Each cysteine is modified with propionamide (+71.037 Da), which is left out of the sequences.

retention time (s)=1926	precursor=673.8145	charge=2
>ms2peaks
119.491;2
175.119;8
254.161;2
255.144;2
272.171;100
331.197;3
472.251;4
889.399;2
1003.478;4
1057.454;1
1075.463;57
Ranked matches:
1. GESGSADTVRDPR (60%)
2. another sequence or form (40%)
Precursor neutral mass: 1345.614 Da
Assigned peaks: y2 = 272.171, b11 = 1075.463, y1 = 175.119, internal DTVR = 472.251, y2-NH3 = 255.144, y2-H2O = 254.161, b11-H2O = 1057.454

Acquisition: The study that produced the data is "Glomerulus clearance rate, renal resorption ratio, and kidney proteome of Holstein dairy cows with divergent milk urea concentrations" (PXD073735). Taxon: Bos taurus. Recorded for this sample: strain: German Holstein; material: kidney cortex and medulla; medium: total mixed ration, 15% crude protein. Proteolysis was carried out with trypsin. Instrument | Q Exactive HF.